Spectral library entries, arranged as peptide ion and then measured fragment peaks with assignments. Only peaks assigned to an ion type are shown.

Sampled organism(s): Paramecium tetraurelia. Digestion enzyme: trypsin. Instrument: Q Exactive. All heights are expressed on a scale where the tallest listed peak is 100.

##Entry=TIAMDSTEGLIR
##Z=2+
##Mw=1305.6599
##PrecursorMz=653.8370
mz RA ion
143.12 8 int. GL-CO
171.11 3 int. GL
187.14 100 a2
215.14 38 b2
286.17 17 b3
318.11 3 int. AMD
458.31 13 y4
587.35 3 y5
688.39 5 y6
775.43 30 y7
890.46 40 y8
1021.50 30 y9
1074.51 3 y10-H2O
1092.54 97 y10
END
Posterior probability: 0.99